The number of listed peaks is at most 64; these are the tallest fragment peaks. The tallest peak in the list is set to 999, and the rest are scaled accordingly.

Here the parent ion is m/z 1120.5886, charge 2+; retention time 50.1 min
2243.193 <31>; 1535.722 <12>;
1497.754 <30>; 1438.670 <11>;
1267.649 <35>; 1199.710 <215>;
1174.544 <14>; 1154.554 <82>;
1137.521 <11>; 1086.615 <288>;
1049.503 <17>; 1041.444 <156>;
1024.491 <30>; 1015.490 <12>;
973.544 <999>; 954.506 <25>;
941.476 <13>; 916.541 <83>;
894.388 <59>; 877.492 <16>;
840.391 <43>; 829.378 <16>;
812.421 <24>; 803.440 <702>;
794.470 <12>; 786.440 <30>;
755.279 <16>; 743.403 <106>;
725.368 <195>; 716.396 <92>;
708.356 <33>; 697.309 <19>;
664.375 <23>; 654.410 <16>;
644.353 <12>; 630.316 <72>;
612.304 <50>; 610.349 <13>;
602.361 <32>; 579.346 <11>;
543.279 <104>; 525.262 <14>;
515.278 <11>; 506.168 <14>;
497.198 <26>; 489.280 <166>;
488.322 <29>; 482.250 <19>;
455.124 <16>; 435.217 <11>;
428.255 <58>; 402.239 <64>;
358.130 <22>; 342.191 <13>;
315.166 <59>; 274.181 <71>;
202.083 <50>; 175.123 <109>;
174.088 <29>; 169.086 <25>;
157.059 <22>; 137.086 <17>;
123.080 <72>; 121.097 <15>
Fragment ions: y3 +QVR = 402.239, y4 +S = 489.280, y5 +L = 602.361, y6 +N = 716.396, y7 +S = 803.440, y9 +GI = 973.544, y10 +L = 1086.615, y11 +L = 1199.710, y13 +C(+47.98)F = 1497.754, b2 +SN = 202.083, b3 +I = 315.166, b4 +L = 428.255, b5 +D = 543.279, b6 +S = 630.316, b7 +I = 743.403, b8 +C(+47.98) = 894.388, b9 +F = 1041.444, b10 +L = 1154.554, y17-18(2+) = 954.506, b5-18 = 525.262, b6-18 = 612.304, b10-17 = 1137.521, a2 = 174.088
Putative IDs: {"SNILDSIC(+47.98)FLLGISNLSQVR": "90%"}
Modifications: trioxidation on C8
Formula: C96H162N26O33S
Monoisotopic mass: 2239.1518 Da
Explained intensity: 74%
Bond coverage: 15 of 19
Protein's organism: Homo sapiens
Neutral mass: 2239.163 Da
Order taken from the database: S1-N2, G12-I13, Q18-R20

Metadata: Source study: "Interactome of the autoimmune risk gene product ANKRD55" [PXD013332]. The biological source of the sample is Homo sapiens. Recorded for this sample: strain: HEK293; material: cells; genotype: overexpression of FLAG-ANKRD55 isoform 001; extract: total protein extract, FLAG immunoprecipitate; method: nanoLC-MS/MS, LTQ Orbitrap XL, DDA CID. Proteolysis: trypsin. Precursor fragmentation: CID.